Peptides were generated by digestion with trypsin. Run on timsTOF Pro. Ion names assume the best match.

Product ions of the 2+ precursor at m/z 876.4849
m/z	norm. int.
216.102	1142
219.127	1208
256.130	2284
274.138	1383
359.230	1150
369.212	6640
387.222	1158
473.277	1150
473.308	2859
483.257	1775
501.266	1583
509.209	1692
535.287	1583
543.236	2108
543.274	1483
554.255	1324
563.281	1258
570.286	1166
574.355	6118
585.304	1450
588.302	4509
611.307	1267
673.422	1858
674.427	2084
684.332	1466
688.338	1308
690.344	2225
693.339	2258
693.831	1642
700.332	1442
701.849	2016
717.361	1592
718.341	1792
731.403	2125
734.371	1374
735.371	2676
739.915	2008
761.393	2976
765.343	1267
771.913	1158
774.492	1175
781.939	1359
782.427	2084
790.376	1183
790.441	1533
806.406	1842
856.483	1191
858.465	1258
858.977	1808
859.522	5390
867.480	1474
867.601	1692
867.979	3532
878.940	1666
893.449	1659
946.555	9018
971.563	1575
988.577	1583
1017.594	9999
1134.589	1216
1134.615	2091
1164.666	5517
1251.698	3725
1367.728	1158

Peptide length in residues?
Number of residues: 17.

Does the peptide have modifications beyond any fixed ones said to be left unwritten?
No modifications to list.

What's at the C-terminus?
Lysine, i.e. K.

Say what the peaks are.
mz,ion
256.130,b3-H2O
274.138,b3
359.230,a4
369.212,b4-H2O
387.222,b4
483.257,b5-H2O
501.266,b5
570.286,b6-H2O
588.302,b6
673.422,y6
717.361,b7-H2O
718.341,b7-NH3
731.403,y14-NH3 2+
735.371,b7
739.915,y14 2+
781.939,y15-NH3 2+
790.441,y15 2+
806.406,b8
859.522,y8
867.480,p-H2O 2+
867.979,p-NH3 2+
893.449,b9
946.555,y9
1017.594,y10
1164.666,y11
1251.698,y12

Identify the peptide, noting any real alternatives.
ATTLNSFASSVITNVVK - 99%

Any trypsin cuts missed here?
No site was missed.